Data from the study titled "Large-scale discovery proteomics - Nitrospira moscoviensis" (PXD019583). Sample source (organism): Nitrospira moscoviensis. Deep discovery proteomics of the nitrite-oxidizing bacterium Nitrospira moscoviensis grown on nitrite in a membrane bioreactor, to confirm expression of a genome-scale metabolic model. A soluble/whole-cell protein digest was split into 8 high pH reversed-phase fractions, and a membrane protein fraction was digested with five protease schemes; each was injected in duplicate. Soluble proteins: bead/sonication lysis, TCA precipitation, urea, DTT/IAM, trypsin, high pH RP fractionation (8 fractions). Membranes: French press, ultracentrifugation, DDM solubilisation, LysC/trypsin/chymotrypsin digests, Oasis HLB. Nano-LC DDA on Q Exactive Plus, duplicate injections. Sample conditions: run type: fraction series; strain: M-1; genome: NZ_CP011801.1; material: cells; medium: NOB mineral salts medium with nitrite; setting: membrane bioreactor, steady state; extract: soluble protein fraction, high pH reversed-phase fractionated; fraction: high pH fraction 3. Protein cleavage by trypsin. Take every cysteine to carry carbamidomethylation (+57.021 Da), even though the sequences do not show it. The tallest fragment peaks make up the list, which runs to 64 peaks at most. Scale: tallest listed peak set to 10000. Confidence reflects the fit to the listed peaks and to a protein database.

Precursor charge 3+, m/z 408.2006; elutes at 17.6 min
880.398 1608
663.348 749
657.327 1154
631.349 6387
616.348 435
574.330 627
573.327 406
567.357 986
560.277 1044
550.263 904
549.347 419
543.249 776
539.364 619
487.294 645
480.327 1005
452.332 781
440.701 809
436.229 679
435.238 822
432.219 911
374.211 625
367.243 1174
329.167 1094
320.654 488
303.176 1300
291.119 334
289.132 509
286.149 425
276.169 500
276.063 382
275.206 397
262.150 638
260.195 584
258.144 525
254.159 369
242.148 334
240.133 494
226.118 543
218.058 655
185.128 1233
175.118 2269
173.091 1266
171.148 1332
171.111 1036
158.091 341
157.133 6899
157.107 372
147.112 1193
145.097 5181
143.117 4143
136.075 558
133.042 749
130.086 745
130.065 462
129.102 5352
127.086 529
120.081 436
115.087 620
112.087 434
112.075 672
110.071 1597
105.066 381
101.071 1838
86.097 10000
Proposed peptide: TAGIGCIDCKK - very strong, 99%
Mods: only the fixed ones; Chemical formula: C49H87N15O17S2; Theoretical neutral mass: 1221.5846 Da; Matched intensity: 36%; Bond coverage: 7 of 10; Measured neutral mass: 1221.580 Da; Order not fixed by the main ion series: T1-A2, G3-I4, G5-C6
Interpreted peaks: 147.112 [y1] | 275.206 [y2] | 435.238 [y3] | 550.263 [y4] | 663.348 [y5] | 880.398 [y7] | 440.701 [y7++] | 173.091 [b2] | 129.102 [y1-H2O] | 130.086 [y1-NH3] | 145.097 [a2] | 242.148 [int. AGI] | 86.097 [Imm-L/I] | 133.042 [Imm-C(cam)]
Likely also present: RPLLSPQEQR (3+, m/z 408.56): 175.118 [y1] | 254.159 [b2] | 303.176 [y2] | 367.243 [b3] | 432.219 [y3] | 480.327 [b4] | 560.277 [y4] | 567.357 [b5] | 657.327 [y5]